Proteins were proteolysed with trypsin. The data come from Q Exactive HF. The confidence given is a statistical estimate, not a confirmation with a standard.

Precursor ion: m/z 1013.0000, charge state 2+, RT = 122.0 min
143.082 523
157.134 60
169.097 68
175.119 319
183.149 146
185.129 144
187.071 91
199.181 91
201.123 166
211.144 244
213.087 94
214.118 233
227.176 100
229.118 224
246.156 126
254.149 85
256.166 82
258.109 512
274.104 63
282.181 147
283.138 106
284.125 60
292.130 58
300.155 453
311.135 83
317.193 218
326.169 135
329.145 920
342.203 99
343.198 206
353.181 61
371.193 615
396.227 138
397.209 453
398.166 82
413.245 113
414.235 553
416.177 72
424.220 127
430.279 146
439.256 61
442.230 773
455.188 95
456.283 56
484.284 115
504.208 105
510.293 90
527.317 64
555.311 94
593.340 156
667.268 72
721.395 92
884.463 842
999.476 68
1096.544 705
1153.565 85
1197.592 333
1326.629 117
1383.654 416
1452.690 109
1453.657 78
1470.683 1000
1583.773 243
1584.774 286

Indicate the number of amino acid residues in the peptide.
The peptide is 19 residues long.

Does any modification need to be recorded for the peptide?
Negative.

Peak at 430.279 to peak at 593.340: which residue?
Here the gap is 163.061, a match for tyrosine (Y) with its residue mass of 163.063.

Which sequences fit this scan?
AAADLISGETPDYQYLAAR - near certain

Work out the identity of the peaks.
143.082 -> b2+; 157.134 -> internal LA-CO; 175.119 -> y1+; 185.129 -> internal LA; 187.071 -> internal AD; 199.181 -> internal LI-CO; 201.123 -> internal IS; 213.087 -> internal PD; 214.118 -> b3+; 227.176 -> internal LI; 229.118 -> internal DL; 246.156 -> y2+; 256.166 -> internal LAA; 258.109 -> internal AAD; 274.104 -> internal SGE; 292.130 -> internal YQ; 300.155 -> internal ADL; 311.135 -> b4-H2O+; 317.193 -> y3+; 329.145 -> b4+; 342.203 -> internal DLI; 371.193 -> internal AADL; 414.235 -> a5+; 424.220 -> b5-H2O+; 430.279 -> y4+; 442.230 -> b5+; 504.208 -> internal PDYQ; 527.317 -> a6+; 555.311 -> b6+; 593.340 -> y5+; 667.268 -> internal PDYQY; 721.395 -> y6+; 884.463 -> y7+; 1096.544 -> y9+; 1197.592 -> y10+; 1326.629 -> y11+; 1383.654 -> y12+; 1453.657 -> y13-NH3+; 1470.683 -> y13+; 1583.773 -> y14+; 1584.774 -> y14+ M+1